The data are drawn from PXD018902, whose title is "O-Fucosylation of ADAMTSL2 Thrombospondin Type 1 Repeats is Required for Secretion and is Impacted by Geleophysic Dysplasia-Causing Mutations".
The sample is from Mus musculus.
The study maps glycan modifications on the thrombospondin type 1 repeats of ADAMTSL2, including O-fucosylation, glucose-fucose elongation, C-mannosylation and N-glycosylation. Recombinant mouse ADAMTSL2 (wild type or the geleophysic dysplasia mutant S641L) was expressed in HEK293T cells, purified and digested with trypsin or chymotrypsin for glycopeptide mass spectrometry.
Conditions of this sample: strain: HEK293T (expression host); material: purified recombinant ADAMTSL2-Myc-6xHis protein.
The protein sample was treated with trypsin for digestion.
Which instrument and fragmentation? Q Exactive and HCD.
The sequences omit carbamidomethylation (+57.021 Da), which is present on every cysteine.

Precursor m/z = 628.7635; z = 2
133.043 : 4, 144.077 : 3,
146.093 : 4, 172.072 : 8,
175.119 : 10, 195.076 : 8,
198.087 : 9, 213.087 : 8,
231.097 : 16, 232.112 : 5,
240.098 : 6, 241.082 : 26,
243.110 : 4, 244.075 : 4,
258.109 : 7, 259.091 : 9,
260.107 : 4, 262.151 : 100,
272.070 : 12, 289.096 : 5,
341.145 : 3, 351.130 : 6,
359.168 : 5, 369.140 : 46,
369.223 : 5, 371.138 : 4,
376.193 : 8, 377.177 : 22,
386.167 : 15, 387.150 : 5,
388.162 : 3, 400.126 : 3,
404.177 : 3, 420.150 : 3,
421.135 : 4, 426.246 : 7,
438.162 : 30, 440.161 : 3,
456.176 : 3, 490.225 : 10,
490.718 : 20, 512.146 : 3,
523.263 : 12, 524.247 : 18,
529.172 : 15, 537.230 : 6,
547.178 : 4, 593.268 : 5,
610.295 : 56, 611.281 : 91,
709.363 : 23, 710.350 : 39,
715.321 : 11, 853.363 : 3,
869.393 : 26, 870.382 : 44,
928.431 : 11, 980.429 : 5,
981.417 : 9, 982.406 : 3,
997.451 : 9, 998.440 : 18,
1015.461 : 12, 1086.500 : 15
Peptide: EEQCVSFN[Deamidated]SR, probable
Modifications: deamidation on N8
Theoretical neutral mass: 1255.5139 Da
Error: -1.2 ppm
Share of listed intensity explained: 61%
Measured neutral mass: 1255.512 Da
Residues whose order the peaks leave open: none
Assigned peaks:
133.043 : 4 imm(C(cam)), 144.077 : 3 unknown,
146.093 : 4 unknown, 172.072 : 8 unknown,
175.119 : 10 y(1), 195.076 : 8 unknown,
198.087 : 9 unknown, 213.087 : 8 unknown,
231.097 : 16 a(2), 232.112 : 5 internal CV-28,
240.098 : 6 internal EQ-18, 241.082 : 26 b(2)-18,
243.110 : 4 unknown, 244.075 : 4 unknown,
258.109 : 7 internal EQ, 259.091 : 9 b(2),
260.107 : 4 internal CV, 262.151 : 100 y(2),
272.070 : 12 unknown, 289.096 : 5 internal QC,
341.145 : 3 unknown, 351.130 : 6 unknown,
359.168 : 5 y(3)-18, 369.140 : 46 b(3)-18,
369.223 : 5 unknown, 371.138 : 4 unknown,
376.193 : 8 unknown, 377.177 : 22 y(3),
386.167 : 15 unknown, 387.150 : 5 b(3),
388.162 : 3 internal QCV, 400.126 : 3 unknown,
404.177 : 3 unknown, 420.150 : 3 unknown,
421.135 : 4 unknown, 426.246 : 7 unknown,
438.162 : 30 unknown, 440.161 : 3 unknown,
456.176 : 3 unknown, 490.225 : 10 unknown,
490.718 : 20 y(8)-18^2+, 512.146 : 3 unknown,
523.263 : 12 unknown, 524.247 : 18 y(4),
529.172 : 15 b(4)-18, 537.230 : 6 unknown,
547.178 : 4 b(4), 593.268 : 5 y(5)-18,
610.295 : 56 unknown, 611.281 : 91 y(5),
709.363 : 23 unknown, 710.350 : 39 y(6),
715.321 : 11 unknown, 853.363 : 3 y(7)-17,
869.393 : 26 unknown, 870.382 : 44 y(7),
928.431 : 11 unknown, 980.429 : 5 y(8)-18,
981.417 : 9 y(8)-17, 982.406 : 3 unknown,
997.451 : 9 unknown, 998.440 : 18 y(8),
1015.461 : 12 unknown, 1086.500 : 15 unknown